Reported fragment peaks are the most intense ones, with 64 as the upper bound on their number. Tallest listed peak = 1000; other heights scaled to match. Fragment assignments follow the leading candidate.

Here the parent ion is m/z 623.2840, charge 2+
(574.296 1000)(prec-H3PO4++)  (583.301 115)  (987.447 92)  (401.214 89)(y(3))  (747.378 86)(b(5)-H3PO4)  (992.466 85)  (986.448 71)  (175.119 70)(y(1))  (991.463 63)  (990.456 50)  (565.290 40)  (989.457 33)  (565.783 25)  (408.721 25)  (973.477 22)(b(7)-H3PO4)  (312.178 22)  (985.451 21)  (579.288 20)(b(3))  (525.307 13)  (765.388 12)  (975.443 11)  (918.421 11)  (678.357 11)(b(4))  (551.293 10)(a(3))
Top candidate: [TMTpro]-GGC[Carbamidomethyl]VS[Phospho]PER (prob. 99%)
Modified residues: a TMTpro tag on the N-terminus, carbamidomethylation on C3 and phosphorylation on S5
Formula: C41[13C]7H82N13[15N]2O19PS
Calculated mass: 1244.5545 Da
Mass error: -0.9 ppm
Bonds covered: 4 of 7
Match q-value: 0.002
Protein: Zinc finger protein 777 (ZNF777, Q9ULD5)
Residues: 600-607
Protein's organism: Homo sapiens
Observed mass: 1244.553 Da
Residues the ladder does not order: G1-C3, P6-E7

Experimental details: Organism: Homo sapiens. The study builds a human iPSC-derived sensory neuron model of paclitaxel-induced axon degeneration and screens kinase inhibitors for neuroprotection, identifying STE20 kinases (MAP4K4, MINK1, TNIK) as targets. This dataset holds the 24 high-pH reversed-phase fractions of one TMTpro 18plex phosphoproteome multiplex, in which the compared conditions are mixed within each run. Sample details: run type: fraction series; extract: Fe-NTA phosphopeptide enrichment; fraction: 19. Enzyme used for proteolysis: trypsin. Mass spectrometer Orbitrap Ascend, fragmentation HCD.